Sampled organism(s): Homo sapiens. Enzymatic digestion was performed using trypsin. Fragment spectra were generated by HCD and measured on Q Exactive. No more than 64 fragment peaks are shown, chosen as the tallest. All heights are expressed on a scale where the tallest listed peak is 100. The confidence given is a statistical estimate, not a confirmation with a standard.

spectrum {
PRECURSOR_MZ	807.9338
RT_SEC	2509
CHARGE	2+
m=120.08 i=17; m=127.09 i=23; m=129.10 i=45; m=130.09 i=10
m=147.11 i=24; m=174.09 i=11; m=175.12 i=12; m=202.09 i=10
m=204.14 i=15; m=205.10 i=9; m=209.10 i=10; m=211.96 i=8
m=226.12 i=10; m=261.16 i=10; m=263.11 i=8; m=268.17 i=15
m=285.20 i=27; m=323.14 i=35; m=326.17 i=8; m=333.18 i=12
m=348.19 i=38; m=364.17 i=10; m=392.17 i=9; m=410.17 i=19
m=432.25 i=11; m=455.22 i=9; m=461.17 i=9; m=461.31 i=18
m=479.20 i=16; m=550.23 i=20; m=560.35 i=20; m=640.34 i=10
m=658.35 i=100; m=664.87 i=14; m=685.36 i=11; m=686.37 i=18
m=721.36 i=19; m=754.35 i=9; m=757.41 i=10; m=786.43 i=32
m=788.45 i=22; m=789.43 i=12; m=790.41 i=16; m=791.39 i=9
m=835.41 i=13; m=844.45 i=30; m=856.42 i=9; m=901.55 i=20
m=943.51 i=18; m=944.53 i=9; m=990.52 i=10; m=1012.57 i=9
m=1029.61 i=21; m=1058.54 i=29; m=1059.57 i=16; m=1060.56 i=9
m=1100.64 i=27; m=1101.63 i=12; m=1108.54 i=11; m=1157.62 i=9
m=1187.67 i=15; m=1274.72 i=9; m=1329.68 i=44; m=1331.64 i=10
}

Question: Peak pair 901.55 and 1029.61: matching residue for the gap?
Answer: A difference of 128.06 is observed; it matches glutamine (Q), residue mass 128.06.

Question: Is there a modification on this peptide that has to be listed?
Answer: No.

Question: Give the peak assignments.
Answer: {"y_1 +K": 147.11, "y_2 +N": 261.16, "y_3 +S": 348.19, "y_5 +VI": 560.35, "y_7 +DI": 788.45, "y_8 +I": 901.55, "y_9 +Q": 1029.61, "y_10 +A": 1100.64, "y_11 +S": 1187.67, "y_12 +S": 1274.72, "y_1-H2O": 129.10, "y_1-NH3": 130.09, "y_9-NH3": 1012.57, "y_13-NH3^2": 686.37, "b_2-H2O": 209.10, "b_3-H2O": 323.14, "b_4-H2O": 410.17}

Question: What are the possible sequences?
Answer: EPNSSAQIDIVISNK
Chance of being right: 0.99

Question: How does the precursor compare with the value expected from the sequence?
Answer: Error +16.7 ppm vs. calculated m/z 807.9203.

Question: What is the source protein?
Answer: Trifunctional purine biosynthetic protein adenosine-3 (GART, P22102), residues 830 to 844.